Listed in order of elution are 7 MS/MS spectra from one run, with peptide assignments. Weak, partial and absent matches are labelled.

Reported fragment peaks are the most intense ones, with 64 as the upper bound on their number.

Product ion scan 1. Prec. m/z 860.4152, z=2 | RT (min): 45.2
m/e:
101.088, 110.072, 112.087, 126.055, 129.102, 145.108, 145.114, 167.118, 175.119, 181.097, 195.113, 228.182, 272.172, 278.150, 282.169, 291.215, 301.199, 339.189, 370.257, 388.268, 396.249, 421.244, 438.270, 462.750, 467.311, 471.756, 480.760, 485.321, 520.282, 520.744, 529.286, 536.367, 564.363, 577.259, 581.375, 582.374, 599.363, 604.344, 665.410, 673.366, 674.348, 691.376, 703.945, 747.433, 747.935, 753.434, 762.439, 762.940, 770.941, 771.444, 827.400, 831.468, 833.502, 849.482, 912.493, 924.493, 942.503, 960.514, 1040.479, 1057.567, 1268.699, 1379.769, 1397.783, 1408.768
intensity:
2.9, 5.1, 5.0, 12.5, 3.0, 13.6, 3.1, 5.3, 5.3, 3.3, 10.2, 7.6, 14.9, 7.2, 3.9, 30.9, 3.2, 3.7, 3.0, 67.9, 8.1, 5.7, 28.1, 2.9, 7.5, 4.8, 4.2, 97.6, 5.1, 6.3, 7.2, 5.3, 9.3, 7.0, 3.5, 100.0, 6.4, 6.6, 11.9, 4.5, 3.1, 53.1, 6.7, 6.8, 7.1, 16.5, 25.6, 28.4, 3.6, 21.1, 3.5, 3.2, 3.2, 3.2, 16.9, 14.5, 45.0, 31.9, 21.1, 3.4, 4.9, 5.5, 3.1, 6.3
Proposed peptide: [iTRAQ4plex]-HRPSS[Phospho]PAT[Phospho]PPPK[iTRAQ4plex]
Conf.: 70%
Not ruled out: [iTRAQ4plex]-HRPS[Phospho]SPAT[Phospho]PPPK[iTRAQ4plex] (25%)
The doubt is over which residue is modified.
Protein: Serine/arginine repetitive matrix protein 1 (Srrm1, Q52KI8)
Taxon: Mus musculus
Assigned peaks for the first candidate: y4 at 582.374; y3 at 485.321; y2 at 388.268; b5-H3PO4 at 691.376; y1 at 291.215; b2 at 438.270; b8-H3PO4 at 1040.479; tag ion at 145.108; y5-H3PO4 at 665.410; internal PP at 195.113; y4-H2O at 564.363; y3-H2O at 467.311; b4-H2O at 604.344; b8-H3PO4 2+ at 520.744; b2-NH3 at 421.244; internal PP-CO at 167.118; immonium H at 110.072; immonium R-NH3 at 112.087; b1 at 282.169; y7-H3PO4 at 833.502; y2-H2O at 370.257

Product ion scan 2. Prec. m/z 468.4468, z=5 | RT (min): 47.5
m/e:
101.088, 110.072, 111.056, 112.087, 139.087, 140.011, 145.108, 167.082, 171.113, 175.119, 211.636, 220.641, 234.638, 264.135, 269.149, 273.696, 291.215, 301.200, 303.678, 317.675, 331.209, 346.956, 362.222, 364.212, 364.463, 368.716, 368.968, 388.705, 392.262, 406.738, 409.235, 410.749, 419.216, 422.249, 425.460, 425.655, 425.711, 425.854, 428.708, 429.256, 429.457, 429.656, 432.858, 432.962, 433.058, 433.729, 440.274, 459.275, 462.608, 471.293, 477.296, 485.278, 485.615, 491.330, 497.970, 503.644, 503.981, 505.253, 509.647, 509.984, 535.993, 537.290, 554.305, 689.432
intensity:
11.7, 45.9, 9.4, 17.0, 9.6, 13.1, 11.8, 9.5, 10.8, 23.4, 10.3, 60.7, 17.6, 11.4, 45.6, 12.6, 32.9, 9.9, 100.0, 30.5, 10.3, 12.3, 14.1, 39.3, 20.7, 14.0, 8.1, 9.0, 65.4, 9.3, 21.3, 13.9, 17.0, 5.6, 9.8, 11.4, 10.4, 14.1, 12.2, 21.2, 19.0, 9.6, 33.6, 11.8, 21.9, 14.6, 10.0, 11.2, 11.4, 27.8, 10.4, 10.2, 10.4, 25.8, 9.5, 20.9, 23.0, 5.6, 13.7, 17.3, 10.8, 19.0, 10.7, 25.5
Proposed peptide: [iTRAQ4plex]-VSHS[Phospho]PPPK[iTRAQ4plex]QRS[Phospho]PTVTK[iTRAQ4plex]
Conf.: 98%
Protein: Serine/arginine repetitive matrix protein 1 (Srrm1, Q52KI8)
Taxon: Mus musculus
Assigned peaks: y2 at 392.262; immonium H at 110.072; b4-H3PO4 2+ at 269.149; y1 at 291.215; b5-H3PO4 2+ at 317.675; y3 at 491.330; y5 at 689.432; b4-H3PO4 at 537.290; b3 2+ at 234.638; immonium R-NH3 at 112.087; tag ion at 145.108; b2 at 331.209; a3 at 440.274

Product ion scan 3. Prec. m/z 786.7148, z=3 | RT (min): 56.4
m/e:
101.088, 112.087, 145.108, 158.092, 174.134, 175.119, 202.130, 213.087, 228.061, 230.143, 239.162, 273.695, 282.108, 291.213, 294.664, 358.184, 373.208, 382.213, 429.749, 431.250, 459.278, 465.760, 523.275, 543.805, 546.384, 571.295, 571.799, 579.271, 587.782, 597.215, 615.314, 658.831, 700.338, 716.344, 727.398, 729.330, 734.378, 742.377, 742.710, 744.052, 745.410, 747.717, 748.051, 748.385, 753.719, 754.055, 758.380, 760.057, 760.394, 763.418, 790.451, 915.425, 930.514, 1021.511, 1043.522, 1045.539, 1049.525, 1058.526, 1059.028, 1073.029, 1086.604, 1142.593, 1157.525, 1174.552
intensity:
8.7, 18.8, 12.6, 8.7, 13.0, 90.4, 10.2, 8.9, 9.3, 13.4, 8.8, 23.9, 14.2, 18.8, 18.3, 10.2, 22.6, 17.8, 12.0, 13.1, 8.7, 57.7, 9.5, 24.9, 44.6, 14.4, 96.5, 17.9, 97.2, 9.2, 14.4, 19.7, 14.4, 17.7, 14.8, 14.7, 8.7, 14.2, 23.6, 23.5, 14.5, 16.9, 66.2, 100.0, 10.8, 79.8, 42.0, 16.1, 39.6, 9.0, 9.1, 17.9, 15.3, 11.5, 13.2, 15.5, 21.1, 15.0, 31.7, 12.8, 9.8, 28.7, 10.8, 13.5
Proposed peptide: [iTRAQ4plex]-GSS[Phospho]K[iTRAQ4plex]DLLDNQSQEEQRR
Conf.: 55%
Not ruled out: [iTRAQ4plex]-GS[Phospho]SK[iTRAQ4plex]DLLDNQSQEEQRR (45%)
The doubt is over which residue is modified.
Protein: Eukaryotic translation initiation factor 4 gamma 3 (Eif4g3, Q80XI3)
Taxon: Mus musculus
Assigned peaks for the first candidate: y9 2+ at 587.782; y1 at 175.119; precursor-H3PO4 3+ at 754.055; y12 2+ at 758.380; b8-H3PO4 2+ at 543.805; b5-H3PO4 2+ at 373.208; immonium R-NH3 at 112.087; y4 2+ at 294.664; y9-NH3 2+ at 579.271; y7-NH3 at 915.425; b5-H3PO4 at 745.410; y4-NH3 at 571.295; y5-NH3 at 700.338; y9 at 1174.552; y3 2+ at 230.143; b16-H3PO4 2+ at 1043.522; a1 at 174.134; tag ion at 145.108; b6-H3PO4 2+ at 429.749; y9-NH3 at 1157.525; b3-H3PO4 at 358.184; b1 at 202.130; b8-H3PO4 at 1086.604; y3 at 459.278; y1-NH3 at 158.092

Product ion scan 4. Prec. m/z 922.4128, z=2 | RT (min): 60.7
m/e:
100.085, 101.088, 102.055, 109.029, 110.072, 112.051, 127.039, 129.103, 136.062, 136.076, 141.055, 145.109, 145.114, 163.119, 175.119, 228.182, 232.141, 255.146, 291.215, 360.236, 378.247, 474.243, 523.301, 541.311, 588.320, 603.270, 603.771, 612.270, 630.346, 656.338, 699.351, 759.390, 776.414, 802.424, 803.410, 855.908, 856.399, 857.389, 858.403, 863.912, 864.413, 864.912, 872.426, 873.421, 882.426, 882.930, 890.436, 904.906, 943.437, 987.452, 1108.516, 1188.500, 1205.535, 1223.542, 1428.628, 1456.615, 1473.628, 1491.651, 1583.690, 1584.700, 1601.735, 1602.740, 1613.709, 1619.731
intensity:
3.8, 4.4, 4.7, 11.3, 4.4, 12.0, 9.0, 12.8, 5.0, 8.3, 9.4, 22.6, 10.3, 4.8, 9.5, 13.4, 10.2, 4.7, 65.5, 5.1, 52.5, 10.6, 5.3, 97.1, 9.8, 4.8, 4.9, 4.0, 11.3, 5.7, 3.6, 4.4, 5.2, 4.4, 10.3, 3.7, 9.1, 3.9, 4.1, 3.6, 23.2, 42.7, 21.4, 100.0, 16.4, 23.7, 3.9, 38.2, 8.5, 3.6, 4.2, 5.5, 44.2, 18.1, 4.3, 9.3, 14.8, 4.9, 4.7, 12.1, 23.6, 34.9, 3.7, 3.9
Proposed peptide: [iTRAQ4plex]-SQNREDS[Phospho]FDYSK[iTRAQ4plex]
Conf.: 99%
Protein: Tight junction protein 2 (Tjp2, Q9Z0U1)
Taxon: Mus musculus
Assigned peaks: precursor-H3PO4 2+ at 873.421; y3 at 541.311; y1 at 291.215; y2 at 378.247; b9-H3PO4 at 1205.535; tag ion at 145.109; y6-H3PO4 at 872.426; b4 at 630.346; b3 at 474.243; y5 at 803.410; b1 at 232.141; b6-H2O at 856.399; b7-H3PO4 at 943.437; immonium Y at 136.076; y4 at 656.338; y3-H2O at 523.301; y2-H2O at 360.236; b9-H3PO4 2+ 13C at 603.771; b9-H3PO4 2+ at 603.270; immonium E at 102.055; b5 at 759.390; b6-NH3 at 857.389; y7-H3PO4 at 987.452

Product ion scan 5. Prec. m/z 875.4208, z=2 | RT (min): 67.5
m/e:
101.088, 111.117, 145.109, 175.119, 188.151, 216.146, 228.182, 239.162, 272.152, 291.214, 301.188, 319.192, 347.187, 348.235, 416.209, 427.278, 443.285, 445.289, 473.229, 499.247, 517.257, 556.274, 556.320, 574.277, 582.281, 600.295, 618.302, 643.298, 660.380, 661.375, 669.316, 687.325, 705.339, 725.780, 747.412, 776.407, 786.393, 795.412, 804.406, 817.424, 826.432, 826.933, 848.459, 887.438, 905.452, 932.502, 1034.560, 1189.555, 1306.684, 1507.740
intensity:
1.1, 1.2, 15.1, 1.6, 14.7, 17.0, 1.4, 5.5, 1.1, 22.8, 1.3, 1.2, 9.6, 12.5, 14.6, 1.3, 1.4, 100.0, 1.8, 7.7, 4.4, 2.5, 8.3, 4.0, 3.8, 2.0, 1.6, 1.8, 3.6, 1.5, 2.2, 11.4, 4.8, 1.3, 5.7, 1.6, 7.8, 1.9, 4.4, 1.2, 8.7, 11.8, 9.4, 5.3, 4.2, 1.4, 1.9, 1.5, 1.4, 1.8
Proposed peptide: [iTRAQ4plex]-AMS[Phospho]TTSVTSSQPGK[iTRAQ4plex]
Conf.: 95%
Protein: Drebrin-like protein (Dbnl, Q62418)
Taxon: Mus musculus
Assigned peaks: y3 at 445.289; y1 at 291.214; b1 at 216.146; tag ion at 145.109; a1 at 188.151; b3-H3PO4 at 416.209; y2 at 348.235; precursor-H3PO4 2+ 13C at 826.933; b2 at 347.187; y7 at 848.459; precursor-H3PO4 2+ at 826.432; y4-NH3 at 556.320; y6 at 747.412; b6-H3PO4 at 705.339; b4-H3PO4 at 517.257; b7-H3PO4 at 804.406; b8-H3PO4 at 905.452; y5 at 660.380; y9 at 1034.560; b5-H3PO4 at 618.302; y3-H2O at 427.278; a2 at 319.192

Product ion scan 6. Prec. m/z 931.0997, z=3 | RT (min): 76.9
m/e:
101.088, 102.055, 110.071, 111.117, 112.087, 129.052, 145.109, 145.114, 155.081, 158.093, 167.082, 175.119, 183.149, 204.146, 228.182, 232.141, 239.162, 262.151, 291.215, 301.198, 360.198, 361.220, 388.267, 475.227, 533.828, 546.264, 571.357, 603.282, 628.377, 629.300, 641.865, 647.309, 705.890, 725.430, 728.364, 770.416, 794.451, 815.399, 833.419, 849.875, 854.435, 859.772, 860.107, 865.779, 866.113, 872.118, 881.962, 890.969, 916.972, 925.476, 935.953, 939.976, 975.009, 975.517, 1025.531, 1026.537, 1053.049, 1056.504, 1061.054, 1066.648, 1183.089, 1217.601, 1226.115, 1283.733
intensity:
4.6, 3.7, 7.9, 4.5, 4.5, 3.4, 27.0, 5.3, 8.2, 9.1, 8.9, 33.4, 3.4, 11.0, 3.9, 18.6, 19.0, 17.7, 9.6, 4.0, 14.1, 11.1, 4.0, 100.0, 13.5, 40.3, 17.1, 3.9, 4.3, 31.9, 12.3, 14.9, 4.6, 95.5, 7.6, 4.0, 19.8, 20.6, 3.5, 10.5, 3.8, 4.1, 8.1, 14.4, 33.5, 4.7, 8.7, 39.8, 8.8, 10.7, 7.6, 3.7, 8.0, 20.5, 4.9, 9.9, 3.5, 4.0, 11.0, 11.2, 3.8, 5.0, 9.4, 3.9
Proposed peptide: [iTRAQ4plex]-SQDATVS[Phospho]PGSEQSEK[iTRAQ4plex]S[Phospho]PGPIVSR
Conf.: 95%
Protein: Zinc finger C3HC-type protein 1 (Zc3hc1, Q80YV2)
Taxon: Mus musculus
Assigned peaks: b3 at 475.227; y7 at 725.430; b4 at 546.264; y16-H3PO4 2+ at 890.969; y1 at 175.119; b5-H2O at 629.300; tag ion at 145.109; b7-H3PO4 at 815.399; y8-H3PO4 at 794.451; b1 at 232.141; y2 at 262.151; y5 at 571.357; b5 at 647.309; b2 at 360.198; y9-H3PO4 2+ at 533.828; y11-H3PO4 2+ at 641.865; y9-H3PO4 at 1066.648; y3 at 361.220; a1 at 204.146; y1-NH3 at 158.093; internal PG at 155.081; b6-H2O at 728.364; y12-H3PO4 2+ at 705.890; immonium R-NH3 at 112.087; y6 at 628.377; b10-H3PO4 at 1056.504; y13-H3PO4 2+ at 770.416; immonium E at 102.055

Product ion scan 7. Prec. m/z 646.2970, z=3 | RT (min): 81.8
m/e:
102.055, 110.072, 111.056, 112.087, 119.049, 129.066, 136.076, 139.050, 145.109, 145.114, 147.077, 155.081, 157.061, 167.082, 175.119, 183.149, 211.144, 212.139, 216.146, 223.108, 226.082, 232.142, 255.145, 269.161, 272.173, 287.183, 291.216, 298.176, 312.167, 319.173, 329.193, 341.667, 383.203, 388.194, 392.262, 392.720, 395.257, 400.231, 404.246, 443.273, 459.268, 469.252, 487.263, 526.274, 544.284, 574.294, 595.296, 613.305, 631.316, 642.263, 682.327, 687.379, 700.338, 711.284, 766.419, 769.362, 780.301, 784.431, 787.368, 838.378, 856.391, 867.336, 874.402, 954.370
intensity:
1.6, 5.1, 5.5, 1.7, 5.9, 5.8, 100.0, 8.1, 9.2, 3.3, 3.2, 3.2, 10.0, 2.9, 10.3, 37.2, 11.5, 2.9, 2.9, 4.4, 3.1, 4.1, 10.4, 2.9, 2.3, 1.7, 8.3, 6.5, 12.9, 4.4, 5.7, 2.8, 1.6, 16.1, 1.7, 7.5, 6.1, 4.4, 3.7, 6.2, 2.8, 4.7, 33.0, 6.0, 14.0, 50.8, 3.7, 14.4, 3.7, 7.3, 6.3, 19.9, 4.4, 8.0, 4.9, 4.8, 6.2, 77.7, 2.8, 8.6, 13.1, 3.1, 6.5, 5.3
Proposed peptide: [iTRAQ4plex]-SSS[Phospho]VGSSSSYPISSAGPR
Conf.: 95%
Protein: Plectin (Plec, Q9QXS1)
Taxon: Mus musculus
Assigned peaks: immonium Y at 136.076; y8 at 784.431; y6 at 574.294; internal PI-CO at 183.149; y5 at 487.263; y7 at 687.379; b3-H3PO4 at 388.194; b5-H3PO4 at 544.284; y3-NH3 at 312.167; internal PI at 211.144; y2-NH3 at 255.145; y1 at 175.119; tag ion at 145.109; b6-H2O at 711.284; y8 2+ at 392.720; b5 at 642.263; internal PIS at 298.176; internal AG at 129.066; y3 at 329.193; y8-H2O at 766.419; y5-H2O at 469.252; y4 at 400.231; b2 at 319.173; b1 at 232.142; b6-H3PO4 at 631.316; internal GP at 155.081; y2 at 272.173; immonium R-NH3 at 112.087; y4-NH3 at 383.203

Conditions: Species of origin: Mus musculus. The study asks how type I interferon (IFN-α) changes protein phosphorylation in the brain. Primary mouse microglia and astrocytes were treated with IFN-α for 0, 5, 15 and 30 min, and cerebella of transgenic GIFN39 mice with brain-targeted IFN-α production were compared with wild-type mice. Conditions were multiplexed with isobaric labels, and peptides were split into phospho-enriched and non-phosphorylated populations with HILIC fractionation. Enzyme used for proteolysis: trypsin. MS/MS acquired on Q Exactive.